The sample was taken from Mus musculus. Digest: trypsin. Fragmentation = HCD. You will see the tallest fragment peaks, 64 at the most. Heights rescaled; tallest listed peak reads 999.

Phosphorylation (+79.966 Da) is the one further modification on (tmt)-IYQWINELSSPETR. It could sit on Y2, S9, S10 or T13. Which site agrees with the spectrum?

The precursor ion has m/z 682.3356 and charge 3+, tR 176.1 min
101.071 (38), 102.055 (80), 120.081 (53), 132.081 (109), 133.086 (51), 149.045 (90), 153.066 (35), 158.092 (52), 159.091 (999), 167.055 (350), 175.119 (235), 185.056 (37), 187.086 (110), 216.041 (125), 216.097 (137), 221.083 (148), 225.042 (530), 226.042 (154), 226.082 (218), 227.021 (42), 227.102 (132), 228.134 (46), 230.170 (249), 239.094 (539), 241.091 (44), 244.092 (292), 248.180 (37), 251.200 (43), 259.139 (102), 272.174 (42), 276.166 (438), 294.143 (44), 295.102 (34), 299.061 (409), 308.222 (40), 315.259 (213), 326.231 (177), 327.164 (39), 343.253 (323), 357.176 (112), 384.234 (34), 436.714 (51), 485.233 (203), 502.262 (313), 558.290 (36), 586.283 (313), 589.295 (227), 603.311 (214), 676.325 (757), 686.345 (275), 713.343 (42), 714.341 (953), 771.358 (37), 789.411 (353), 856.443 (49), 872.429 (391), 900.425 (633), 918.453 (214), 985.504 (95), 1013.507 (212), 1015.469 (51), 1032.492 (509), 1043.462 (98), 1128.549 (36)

Result: site Y2, (tmt)-IY(ph)QWINELSSPETR. The modification must be on Y2, not on S9, to fit b(3) at 714.341, y(7) at 789.411 and y(9) at 1032.492. There is a fit between b(3) at 714.341, y(7) at 789.411 and y(9) at 1032.492 and Y2, and none between b(3) at 714.341, y(7) at 789.411 and y(9) at 1032.492 and S10. For y(2) at 276.166, b(3) at 714.341 and y(9) at 1032.492, Y2 gives a match and placement on T13 gives none.

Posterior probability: 99%
Identified fragments: 101.071 [Imm-Q], 102.055 [Imm-E], 158.092 [y(1)-17], 159.091 [Imm-W], 175.119 [y(1)], 216.041 [Imm-Y(ph)], 216.097 [int. NE-28], 226.082 [int. NE-18], 227.102 [int. PE], 228.134 [int. IN], 230.170 [intact tag], 244.092 [int. NE], 259.139 [y(2)-17], 276.166 [y(2)], 315.259 [a(1)], 343.253 [b(1)], 357.176 [int. INE], 485.233 [y(4)-17], 502.262 [y(4)], 558.290 [a(2)], 586.283 [b(2)], 589.295 [y(5)], 676.325 [y(6)], 686.345 [a(3)], 714.341 [b(3)], 789.411 [y(7)], 872.429 [a(4)], 900.425 [b(4)], 918.453 [y(8)], 985.504 [a(5)], 1013.507 [b(5)], 1015.469 [y(9)-17], 1032.492 [y(9)], 1128.549 [y(10)-17]